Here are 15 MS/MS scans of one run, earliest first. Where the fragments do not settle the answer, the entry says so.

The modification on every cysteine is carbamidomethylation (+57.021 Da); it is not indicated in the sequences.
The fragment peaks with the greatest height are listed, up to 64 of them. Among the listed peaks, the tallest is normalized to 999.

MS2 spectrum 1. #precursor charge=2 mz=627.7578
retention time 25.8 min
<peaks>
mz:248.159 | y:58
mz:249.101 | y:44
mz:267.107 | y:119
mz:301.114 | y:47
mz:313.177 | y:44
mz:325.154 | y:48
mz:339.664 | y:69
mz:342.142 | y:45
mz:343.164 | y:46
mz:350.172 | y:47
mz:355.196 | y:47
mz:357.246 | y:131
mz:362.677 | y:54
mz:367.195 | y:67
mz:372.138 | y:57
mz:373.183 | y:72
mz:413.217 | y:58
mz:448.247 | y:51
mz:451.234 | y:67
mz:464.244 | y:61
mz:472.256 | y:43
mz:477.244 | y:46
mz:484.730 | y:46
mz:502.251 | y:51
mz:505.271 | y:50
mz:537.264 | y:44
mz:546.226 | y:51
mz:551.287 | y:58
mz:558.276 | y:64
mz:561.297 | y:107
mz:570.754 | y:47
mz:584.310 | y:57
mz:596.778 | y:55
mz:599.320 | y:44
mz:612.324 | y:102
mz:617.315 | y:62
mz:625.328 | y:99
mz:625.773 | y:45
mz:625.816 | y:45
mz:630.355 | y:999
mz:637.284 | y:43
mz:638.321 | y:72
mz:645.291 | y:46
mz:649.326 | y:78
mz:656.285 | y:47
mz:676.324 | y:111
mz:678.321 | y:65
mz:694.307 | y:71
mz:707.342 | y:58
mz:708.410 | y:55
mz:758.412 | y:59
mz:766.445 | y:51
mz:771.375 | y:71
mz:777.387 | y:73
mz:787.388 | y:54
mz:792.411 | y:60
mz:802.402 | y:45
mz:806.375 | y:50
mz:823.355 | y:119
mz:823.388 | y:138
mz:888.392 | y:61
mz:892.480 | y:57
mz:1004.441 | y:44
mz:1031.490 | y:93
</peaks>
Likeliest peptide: GNEMENEEFR (prob. 0.90)
Theoretical neutral mass: 1253.4983 Da
Measured neutral mass: 1253.501 Da
Annotation: b3 (301.114), y3 (451.234), y5 (694.307), y6 (823.355)

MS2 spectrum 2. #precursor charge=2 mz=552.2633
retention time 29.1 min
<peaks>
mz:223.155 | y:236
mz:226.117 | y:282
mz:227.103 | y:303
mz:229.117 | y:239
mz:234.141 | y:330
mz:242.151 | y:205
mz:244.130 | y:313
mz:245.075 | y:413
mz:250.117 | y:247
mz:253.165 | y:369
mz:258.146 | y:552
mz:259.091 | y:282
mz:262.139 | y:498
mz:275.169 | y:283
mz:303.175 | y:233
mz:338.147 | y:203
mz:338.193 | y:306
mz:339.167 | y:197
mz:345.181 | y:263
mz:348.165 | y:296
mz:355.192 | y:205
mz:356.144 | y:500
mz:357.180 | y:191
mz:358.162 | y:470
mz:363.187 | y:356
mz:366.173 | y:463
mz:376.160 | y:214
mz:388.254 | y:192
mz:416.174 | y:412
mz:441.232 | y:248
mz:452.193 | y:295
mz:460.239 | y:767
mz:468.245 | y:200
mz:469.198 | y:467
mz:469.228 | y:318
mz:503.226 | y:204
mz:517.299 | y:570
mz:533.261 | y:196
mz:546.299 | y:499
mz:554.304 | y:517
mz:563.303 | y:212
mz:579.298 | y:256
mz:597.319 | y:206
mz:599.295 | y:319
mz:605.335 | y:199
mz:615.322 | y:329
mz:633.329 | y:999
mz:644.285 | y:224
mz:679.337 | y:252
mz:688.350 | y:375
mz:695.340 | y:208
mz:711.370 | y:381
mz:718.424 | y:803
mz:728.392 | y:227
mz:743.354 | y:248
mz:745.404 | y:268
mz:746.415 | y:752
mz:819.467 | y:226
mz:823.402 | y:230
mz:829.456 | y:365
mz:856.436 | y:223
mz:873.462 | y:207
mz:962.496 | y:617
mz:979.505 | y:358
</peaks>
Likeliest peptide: MFHLDPESK (prob. 0.90)
Theoretical neutral mass: 1102.5117 Da
Measured neutral mass: 1102.512 Da
Annotation: y3 (363.187), b3 (416.174), y4 (460.239), b5 (644.285), y6 (688.350)

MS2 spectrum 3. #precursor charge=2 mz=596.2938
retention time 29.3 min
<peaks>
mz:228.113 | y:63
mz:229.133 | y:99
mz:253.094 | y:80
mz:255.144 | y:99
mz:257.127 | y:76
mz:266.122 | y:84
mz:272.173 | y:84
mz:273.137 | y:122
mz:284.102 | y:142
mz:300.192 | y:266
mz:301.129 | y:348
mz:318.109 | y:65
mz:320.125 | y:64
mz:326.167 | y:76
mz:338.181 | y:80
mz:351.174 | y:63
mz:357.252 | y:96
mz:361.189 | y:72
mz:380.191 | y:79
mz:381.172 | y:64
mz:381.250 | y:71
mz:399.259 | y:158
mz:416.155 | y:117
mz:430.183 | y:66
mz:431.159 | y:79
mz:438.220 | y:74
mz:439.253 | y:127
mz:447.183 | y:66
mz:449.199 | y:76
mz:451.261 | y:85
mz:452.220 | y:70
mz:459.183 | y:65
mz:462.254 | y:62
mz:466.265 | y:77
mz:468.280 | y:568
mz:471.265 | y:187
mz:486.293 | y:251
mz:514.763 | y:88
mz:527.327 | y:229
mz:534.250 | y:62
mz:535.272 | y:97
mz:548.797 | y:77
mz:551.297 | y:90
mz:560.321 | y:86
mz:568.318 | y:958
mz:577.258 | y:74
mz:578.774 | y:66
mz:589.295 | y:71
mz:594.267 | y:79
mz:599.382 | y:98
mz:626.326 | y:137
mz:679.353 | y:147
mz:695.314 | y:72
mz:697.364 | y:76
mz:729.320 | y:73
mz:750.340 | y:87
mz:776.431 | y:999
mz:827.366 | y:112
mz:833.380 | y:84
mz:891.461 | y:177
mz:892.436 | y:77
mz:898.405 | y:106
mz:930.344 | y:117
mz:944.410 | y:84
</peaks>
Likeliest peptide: YHDPVELYR (prob. 0.99)
Theoretical neutral mass: 1190.5720 Da
Measured neutral mass: 1190.573 Da
Annotation: a2 (273.137), b2 (301.129), y2 (338.181), b3 (416.155), internal-PVEL (439.253), y3 (451.261), y8++ (514.763), b5-H2O (594.267), y6 (776.431), y7 (891.461)

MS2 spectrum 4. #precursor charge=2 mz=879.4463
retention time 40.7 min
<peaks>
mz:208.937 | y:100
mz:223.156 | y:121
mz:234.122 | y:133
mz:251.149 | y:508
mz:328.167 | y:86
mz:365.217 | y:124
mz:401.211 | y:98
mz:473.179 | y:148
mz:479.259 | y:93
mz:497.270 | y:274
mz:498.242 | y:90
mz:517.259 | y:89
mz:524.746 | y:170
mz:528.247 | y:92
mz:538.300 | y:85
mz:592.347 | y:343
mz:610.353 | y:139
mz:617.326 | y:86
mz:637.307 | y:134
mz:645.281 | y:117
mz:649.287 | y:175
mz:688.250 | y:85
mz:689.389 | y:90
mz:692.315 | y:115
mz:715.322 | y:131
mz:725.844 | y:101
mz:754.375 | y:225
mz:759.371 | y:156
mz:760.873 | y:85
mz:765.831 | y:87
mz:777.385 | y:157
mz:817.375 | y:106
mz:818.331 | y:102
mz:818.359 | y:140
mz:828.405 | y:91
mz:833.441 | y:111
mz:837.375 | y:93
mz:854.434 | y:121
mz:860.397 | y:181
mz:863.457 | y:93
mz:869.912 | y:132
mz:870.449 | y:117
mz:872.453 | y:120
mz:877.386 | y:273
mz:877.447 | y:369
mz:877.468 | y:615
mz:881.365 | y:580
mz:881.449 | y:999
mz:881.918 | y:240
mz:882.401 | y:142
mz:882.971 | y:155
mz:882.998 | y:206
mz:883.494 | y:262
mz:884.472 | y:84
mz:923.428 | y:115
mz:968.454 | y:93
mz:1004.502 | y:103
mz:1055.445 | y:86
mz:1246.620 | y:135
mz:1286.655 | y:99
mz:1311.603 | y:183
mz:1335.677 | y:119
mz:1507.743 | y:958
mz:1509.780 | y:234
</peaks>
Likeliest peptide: LHPVEIFYTQEPER (prob. 0.90)
Theoretical neutral mass: 1756.8784 Da
Measured neutral mass: 1756.878 Da
Annotation: a2 (223.156), b2 (251.149), y3 (401.211), b6 (689.389), y12++ (754.375), y6 (759.371), parent-H2O++ (870.449), y10 (1311.603), y12 (1507.743)

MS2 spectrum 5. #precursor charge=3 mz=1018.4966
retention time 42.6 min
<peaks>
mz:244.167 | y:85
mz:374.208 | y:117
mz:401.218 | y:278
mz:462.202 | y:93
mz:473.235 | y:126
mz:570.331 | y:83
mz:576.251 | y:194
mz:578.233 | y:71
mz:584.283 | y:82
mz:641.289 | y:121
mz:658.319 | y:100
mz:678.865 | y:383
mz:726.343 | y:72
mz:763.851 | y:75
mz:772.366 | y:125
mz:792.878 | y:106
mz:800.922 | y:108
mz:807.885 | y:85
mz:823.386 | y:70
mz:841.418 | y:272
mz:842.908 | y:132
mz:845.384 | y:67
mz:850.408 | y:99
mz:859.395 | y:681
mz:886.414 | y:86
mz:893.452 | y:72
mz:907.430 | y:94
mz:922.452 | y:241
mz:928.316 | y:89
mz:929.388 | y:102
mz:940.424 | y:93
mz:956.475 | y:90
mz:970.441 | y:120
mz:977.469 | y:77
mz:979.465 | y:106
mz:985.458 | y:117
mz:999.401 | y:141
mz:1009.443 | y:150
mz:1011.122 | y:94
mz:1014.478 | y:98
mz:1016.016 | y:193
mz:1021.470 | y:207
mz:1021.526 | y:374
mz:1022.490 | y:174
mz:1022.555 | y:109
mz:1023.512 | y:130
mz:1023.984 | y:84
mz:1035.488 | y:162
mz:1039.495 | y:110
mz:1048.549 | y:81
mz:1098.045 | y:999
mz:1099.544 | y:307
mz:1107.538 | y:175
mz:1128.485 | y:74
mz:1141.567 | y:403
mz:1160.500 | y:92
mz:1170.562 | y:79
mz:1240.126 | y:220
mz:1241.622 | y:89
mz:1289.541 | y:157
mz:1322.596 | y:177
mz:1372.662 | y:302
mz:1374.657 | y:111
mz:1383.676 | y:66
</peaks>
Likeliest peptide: GMVSSGGPVSPGPVYPGGRPGAGGLM[+15.9949]PGMPGTR (prob. 0.30) / GMVSSGGPVSPGPVYPGGRPGAGGLMPGM[+15.9949]PGTR (prob. 0.25)
Localization is not certain.
Measured neutral mass: 3052.468 Da
Annotation (top candidate): b5 (462.202), b7 (576.251), b9 (772.366), y18++ (841.418), b10 (859.395), y10-H2O (1014.478), y23++ (1098.045), y24++ (1141.567), b15 (1372.662), y30-H2O++ (1374.657), y30++ (1383.676)
Further peaks fit a co-eluting peptide: FDSFNTSEAGAGFSSQPER [z=2] - y7 (850.408), y8 (907.430), b9 (999.401), y10 (1035.488), y13 (1322.596)

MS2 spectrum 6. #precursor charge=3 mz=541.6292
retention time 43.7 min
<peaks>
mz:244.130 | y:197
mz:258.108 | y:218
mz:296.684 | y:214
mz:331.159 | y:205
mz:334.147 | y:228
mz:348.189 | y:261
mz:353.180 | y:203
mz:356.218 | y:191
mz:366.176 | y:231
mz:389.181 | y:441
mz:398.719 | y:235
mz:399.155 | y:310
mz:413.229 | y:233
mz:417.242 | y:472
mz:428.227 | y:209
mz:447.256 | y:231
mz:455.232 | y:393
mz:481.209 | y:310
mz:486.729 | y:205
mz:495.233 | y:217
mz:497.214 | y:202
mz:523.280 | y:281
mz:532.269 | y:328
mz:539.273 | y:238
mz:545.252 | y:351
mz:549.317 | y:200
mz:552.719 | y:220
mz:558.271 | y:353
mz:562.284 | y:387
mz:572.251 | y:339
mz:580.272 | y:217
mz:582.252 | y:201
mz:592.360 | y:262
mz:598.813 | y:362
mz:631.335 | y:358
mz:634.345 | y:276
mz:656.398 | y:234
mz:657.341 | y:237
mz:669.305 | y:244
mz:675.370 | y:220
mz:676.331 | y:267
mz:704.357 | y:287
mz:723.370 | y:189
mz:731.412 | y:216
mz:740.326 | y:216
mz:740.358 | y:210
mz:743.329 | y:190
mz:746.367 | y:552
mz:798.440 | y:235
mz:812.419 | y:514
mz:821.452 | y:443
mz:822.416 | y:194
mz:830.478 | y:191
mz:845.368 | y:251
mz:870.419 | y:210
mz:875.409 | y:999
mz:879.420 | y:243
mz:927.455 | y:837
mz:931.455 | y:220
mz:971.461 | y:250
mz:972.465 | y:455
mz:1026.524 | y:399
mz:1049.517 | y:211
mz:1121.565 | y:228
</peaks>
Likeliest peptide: LLEAGLVDHIDVSNK (prob. 0.99)
Theoretical neutral mass: 1621.8675 Da
Measured neutral mass: 1621.866 Da
Annotation: y2-NH3 (244.130), internal-EAG (258.108), y3-NH3 (331.159), y3 (348.189), b3 (356.218), internal-DHI (366.176), y4 (447.256), y5-NH3 (545.252), y5 (562.284), y11++ (598.813), y6 (675.370), y8 (927.455), y9 (1026.524)

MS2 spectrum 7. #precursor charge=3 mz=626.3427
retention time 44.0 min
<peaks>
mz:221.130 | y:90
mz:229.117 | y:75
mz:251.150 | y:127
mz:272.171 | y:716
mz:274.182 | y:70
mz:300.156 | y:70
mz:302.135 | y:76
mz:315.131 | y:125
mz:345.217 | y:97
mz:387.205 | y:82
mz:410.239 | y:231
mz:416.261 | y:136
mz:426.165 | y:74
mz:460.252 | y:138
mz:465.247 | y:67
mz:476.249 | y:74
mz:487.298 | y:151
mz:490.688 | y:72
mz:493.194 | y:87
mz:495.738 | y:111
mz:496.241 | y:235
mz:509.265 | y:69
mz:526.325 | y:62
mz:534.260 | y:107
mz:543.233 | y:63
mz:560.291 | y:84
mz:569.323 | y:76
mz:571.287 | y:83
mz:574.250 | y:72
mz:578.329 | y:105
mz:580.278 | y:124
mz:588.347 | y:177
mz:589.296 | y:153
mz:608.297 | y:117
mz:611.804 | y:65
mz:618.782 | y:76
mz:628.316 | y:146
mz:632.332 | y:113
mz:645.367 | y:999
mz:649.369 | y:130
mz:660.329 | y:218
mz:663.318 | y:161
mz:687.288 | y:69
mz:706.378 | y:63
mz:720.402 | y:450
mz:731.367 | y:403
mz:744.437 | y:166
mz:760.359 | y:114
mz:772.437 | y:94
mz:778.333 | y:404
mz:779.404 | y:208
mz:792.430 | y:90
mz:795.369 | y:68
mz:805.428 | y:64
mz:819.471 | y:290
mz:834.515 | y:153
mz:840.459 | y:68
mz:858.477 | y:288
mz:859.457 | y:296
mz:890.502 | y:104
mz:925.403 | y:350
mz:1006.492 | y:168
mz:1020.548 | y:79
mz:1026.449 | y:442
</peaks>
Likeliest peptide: LHVEVAAVAENVGTAGALR (prob. 0.90)
Theoretical neutral mass: 1876.0167 Da
Measured neutral mass: 1876.006 Da
Annotation: b2 (251.150), internal-EVA (300.156), internal-AEN (315.131), b8++ (410.239), y4 (416.261), internal-HVEV (465.247), y5 (487.298), b5 (578.329), y6 (588.347), y7 (645.367), b6 (649.369), b7 (720.402), y8 (744.437), y17-NH3++ (805.428), b8 (819.471), y9-H2O (840.459), y9 (858.477), b9 (890.502)

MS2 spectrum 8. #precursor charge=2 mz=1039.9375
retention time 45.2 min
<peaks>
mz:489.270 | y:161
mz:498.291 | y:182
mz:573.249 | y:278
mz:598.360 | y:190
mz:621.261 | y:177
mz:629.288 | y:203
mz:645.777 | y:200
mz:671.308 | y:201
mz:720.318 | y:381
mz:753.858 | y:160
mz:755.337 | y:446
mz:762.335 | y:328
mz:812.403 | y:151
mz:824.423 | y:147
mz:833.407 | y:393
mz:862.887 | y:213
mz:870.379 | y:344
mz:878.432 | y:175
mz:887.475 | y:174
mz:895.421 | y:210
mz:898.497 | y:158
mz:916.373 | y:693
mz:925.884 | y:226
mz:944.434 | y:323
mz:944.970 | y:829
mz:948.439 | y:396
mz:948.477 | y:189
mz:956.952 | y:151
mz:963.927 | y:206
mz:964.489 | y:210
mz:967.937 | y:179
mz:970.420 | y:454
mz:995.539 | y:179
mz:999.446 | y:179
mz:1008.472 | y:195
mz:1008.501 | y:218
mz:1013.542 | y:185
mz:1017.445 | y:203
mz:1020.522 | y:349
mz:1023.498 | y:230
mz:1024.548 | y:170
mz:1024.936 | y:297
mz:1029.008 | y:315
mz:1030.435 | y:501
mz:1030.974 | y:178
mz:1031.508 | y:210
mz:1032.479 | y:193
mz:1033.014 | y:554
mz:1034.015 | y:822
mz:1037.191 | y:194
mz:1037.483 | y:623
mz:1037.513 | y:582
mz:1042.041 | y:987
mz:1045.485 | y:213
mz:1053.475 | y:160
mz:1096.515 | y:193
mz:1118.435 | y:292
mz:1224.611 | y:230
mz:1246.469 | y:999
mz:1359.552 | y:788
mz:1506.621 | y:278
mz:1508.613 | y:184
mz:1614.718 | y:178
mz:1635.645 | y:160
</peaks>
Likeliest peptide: VESQEFIESCDCGDYLK (prob. 0.90)
Theoretical neutral mass: 2077.8609 Da
Protein: Cullin-3A (CUL3A, Q9ZVH4)
Protein's organism: Arabidopsis thaliana
Measured neutral mass: 2077.860 Da
Annotation: b5 (573.249), b6 (720.318), y6 (755.337), b7 (833.407), y15++ (925.884), b8-H2O (944.434), y10 (1246.469), y11 (1359.552), y12 (1506.621)

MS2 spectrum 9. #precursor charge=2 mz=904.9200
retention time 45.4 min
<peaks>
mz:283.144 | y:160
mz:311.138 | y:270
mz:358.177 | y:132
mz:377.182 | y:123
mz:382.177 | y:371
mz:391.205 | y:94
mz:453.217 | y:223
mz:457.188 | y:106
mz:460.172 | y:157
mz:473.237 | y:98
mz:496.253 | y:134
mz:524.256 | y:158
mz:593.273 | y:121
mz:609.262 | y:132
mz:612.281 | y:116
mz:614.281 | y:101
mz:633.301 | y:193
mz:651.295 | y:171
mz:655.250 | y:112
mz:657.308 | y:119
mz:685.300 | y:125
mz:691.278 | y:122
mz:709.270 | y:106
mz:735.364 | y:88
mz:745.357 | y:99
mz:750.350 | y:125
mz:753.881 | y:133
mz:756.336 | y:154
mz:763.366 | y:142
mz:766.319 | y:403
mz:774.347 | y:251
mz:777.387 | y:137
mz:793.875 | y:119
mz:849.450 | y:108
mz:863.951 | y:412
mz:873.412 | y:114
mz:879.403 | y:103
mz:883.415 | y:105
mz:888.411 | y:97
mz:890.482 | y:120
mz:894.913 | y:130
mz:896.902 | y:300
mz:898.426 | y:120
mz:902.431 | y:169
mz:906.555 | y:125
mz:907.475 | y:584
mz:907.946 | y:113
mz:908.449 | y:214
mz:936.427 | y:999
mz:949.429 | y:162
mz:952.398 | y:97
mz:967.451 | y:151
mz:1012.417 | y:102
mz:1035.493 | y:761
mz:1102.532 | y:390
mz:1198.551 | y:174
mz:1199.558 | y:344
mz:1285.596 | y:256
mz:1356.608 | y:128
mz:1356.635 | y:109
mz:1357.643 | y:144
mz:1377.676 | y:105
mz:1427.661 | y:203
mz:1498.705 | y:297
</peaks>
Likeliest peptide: FYAAASYVGLDGSDSSAK (prob. 0.99)
Theoretical neutral mass: 1807.8265 Da
Measured neutral mass: 1807.825 Da
Annotation: a2 (283.144), b2 (311.138), internal-YAAA (377.182), b3 (382.177), b4 (453.217), a5 (496.253), b5 (524.256), b6-H2O (593.273), y7 (651.295), b7-H2O (756.336), y8 (766.319), b7 (774.347), b8 (873.412), y9 (879.403), y10 (936.427), y11 (1035.493), y12 (1198.551), y13 (1285.596), y14 (1356.635), y14 13C (1357.643), y15 (1427.661), y16 (1498.705)

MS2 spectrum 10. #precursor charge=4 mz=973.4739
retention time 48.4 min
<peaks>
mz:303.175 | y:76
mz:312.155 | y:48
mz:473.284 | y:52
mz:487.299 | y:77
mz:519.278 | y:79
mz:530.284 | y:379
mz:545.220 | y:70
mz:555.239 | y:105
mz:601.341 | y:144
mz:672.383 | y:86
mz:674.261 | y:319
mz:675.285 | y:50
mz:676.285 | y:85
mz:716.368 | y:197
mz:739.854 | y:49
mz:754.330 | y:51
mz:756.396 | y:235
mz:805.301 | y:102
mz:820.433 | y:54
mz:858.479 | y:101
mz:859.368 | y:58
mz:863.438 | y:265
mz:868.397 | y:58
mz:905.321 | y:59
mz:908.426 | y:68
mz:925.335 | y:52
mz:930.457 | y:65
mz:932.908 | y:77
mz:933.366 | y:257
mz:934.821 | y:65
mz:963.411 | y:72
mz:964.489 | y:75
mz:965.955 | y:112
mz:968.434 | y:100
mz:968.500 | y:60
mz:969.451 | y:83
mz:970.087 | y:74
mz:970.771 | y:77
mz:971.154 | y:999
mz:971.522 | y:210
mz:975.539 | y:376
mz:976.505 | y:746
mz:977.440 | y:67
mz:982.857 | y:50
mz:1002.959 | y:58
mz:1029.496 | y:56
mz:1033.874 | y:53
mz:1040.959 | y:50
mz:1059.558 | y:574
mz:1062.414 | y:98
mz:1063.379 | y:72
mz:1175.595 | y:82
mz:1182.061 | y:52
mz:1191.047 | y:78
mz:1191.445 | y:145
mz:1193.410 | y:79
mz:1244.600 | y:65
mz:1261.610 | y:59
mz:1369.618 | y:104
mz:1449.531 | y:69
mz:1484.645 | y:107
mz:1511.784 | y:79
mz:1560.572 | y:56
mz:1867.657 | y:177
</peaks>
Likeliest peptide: DSNTSSVPAAVPSHSTGENVSAGVQPGLGDDVSVAQINAR (prob. 0.90)
Theoretical neutral mass: 3889.8678 Da
Measured neutral mass: 3889.866 Da
Annotation: y4 (473.284), y5 (601.341), y6 (672.383), b7-NH3 (674.261), y15++ (756.396), y16++ (820.433), y8 (858.479), b9 (859.368), y20-H2O++ (968.500), b20++ (969.451), b11 (1029.496), b25-NH3++ (1182.061), y12 (1244.600), y15 (1511.784)

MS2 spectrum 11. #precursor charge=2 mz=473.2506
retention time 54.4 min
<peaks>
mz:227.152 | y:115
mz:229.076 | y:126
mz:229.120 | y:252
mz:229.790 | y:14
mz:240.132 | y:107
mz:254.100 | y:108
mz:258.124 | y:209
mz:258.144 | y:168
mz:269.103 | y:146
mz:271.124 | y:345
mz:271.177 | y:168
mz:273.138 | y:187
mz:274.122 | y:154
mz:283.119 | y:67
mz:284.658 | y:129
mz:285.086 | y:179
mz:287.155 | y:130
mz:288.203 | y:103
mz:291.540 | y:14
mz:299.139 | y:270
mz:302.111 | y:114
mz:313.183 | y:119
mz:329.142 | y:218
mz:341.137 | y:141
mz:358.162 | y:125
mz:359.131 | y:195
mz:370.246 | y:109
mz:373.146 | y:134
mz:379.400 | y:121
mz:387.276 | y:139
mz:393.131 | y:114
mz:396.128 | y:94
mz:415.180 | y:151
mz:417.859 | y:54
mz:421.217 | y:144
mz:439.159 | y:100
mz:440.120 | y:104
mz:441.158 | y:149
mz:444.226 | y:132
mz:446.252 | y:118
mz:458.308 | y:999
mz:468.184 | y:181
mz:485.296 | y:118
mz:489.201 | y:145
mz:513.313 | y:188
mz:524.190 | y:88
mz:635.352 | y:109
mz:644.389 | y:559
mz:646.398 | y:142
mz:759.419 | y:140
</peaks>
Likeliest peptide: WDWAVLR (prob. 0.99)
Theoretical neutral mass: 944.4868 Da
Measured neutral mass: 944.487 Da
Annotation: y2-NH3 (271.177), a2 (274.122), y2 (288.203), b2 (302.111), y3-NH3 (370.246), y3 (387.276), y4 (458.308), y5 (644.389), y6 (759.419)

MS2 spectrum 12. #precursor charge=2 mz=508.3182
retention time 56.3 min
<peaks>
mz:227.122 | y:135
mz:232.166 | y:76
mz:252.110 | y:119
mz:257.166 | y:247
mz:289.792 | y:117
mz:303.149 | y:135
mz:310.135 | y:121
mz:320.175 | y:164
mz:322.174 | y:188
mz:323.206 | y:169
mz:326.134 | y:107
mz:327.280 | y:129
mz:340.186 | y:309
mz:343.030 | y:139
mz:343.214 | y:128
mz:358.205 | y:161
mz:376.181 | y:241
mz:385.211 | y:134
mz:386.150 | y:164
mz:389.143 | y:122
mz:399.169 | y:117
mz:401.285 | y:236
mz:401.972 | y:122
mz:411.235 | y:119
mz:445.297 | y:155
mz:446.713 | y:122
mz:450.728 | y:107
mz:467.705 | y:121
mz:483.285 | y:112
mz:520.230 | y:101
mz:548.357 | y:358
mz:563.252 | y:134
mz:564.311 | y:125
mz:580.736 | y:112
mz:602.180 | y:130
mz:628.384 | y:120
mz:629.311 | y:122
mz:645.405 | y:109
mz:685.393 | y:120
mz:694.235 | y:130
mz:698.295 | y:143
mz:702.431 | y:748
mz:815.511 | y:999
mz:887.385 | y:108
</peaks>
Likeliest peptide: SILGPFILR (prob. 0.99)
Theoretical neutral mass: 1014.6226 Da
Measured neutral mass: 1014.622 Da
Annotation: y5++ (323.206), y3 (401.285), y4 (548.357), y5-NH3 (628.384), y5 (645.405), y6 (702.431), y7 (815.511)

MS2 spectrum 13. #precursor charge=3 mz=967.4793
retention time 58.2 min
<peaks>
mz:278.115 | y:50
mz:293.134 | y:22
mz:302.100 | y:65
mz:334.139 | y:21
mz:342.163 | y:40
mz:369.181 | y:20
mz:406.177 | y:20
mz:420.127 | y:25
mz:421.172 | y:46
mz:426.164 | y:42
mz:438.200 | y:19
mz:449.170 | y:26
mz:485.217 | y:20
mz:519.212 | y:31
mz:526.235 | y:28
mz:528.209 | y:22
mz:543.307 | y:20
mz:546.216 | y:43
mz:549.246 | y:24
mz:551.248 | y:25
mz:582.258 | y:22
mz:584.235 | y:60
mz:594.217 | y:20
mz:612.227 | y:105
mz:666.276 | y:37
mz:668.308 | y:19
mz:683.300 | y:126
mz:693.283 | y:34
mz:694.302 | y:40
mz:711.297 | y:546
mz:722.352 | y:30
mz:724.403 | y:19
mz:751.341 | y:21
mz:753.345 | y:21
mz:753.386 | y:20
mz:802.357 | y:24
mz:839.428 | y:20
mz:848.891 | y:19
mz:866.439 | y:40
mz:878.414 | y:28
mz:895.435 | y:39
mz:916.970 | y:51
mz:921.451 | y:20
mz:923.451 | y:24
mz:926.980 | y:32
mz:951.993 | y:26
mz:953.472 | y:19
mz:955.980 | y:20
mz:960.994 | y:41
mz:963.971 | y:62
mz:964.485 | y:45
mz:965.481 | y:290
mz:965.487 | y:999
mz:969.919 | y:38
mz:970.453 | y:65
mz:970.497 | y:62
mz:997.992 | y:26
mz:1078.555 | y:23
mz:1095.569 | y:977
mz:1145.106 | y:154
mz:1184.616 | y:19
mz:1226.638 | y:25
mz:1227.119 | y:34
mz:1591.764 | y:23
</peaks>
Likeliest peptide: GEDFYVPFLTSSSSPVETEAAQVSKPK (prob. 0.60)
Measured neutral mass: 2899.416 Da
Annotation: b3 (302.100), a4 (421.172), internal-DFY (426.164), b4 (449.170), a5 (584.235), b5-H2O (594.217), b5 (612.227), b6-H2O (693.283), b6 (711.297), y17++ (866.439), y18++ (916.970), y19-H2O++ (964.485), y21++ (1095.569), y22++ (1145.106), y23++ (1226.638)

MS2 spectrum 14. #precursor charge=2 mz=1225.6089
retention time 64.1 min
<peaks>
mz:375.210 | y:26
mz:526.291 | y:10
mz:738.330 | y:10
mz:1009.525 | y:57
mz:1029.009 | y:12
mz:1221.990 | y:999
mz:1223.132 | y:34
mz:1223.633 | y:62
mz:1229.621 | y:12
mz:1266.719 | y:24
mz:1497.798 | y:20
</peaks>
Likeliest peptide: FMNDNFAISGSPEAPLVIATPMK (prob. 0.60)
Measured neutral mass: 2449.203 Da
Annotation: y3 (375.210), y12 (1266.719), y15 (1497.798)

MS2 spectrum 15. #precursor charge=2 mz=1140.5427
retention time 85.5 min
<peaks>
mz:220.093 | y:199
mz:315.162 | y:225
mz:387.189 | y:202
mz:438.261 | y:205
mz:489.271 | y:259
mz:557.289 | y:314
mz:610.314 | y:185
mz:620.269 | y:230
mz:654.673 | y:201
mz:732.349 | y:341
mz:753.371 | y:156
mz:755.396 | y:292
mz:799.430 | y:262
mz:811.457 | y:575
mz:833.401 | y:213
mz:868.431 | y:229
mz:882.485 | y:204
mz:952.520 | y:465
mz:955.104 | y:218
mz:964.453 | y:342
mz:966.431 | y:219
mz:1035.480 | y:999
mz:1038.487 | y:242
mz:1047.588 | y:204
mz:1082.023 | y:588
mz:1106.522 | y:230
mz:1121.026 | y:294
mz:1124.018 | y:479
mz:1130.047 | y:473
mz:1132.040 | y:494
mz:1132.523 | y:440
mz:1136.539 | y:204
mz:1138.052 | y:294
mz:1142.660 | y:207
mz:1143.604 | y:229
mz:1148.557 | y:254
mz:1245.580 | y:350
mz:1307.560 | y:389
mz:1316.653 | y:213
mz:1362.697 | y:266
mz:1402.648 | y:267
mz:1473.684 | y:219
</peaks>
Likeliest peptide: NTVLEELSDMIAMTNEDLNK (prob. 0.90)
Theoretical neutral mass: 2279.0661 Da
Measured neutral mass: 2279.071 Da
Annotation: b3 (315.162), y4 (489.271), b5 (557.289), y6 (732.349), b7 (799.430), y7 (833.401), b8-H2O (868.431), y8 (964.453), y9 (1035.480), parent-NH3++ (1132.040), b10 (1132.523), y10 (1148.557), b11 (1245.580), b12 (1316.653)

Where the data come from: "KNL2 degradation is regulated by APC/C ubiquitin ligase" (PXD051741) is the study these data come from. The sample under study is from Arabidopsis thaliana. Sample details: extract: IgG bead affinity purification, in-gel tryptic digest. Digested with trypsin. Instrument used: maXis.